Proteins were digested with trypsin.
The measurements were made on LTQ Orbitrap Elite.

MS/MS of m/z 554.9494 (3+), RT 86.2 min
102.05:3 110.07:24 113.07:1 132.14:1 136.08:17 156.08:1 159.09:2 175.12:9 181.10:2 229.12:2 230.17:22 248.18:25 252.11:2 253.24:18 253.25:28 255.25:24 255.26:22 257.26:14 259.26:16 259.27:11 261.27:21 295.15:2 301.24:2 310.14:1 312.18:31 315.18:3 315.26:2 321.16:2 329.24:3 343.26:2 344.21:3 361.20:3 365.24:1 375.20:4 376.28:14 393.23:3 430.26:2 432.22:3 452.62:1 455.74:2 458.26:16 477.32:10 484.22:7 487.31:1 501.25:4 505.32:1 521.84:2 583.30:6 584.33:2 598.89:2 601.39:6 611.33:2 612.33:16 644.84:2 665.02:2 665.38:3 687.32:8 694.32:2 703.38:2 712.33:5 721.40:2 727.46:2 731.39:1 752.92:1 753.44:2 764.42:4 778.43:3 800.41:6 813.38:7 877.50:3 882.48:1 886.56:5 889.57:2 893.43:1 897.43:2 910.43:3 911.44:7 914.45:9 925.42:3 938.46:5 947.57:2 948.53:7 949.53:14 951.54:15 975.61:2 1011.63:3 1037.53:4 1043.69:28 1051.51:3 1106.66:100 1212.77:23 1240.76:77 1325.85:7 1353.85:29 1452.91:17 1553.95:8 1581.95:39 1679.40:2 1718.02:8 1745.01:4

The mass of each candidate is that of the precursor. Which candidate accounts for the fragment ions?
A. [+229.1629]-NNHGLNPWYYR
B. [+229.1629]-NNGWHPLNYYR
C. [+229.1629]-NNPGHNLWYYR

Choice C ([+229.1629]-NNPGHNLWYYR).

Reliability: almost certain
Assigned peaks: [(175.12, "y1"), (501.25, "y3"), (687.32, "y4"), (800.41, "y5"), (914.45, "y6"), (1051.51, "y7"), (344.21, "b1"), (458.26, "b2"), (612.33, "b4"), (375.20, "b5^2"), (432.22, "b6^2"), (321.16, "y2-NH3"), (897.43, "y6-NH3"), (430.26, "a2"), (584.33, "a4"), (110.07, "immonium H"), (136.08, "immonium Y"), (159.09, "immonium W"), (230.17, "cleaved tag")]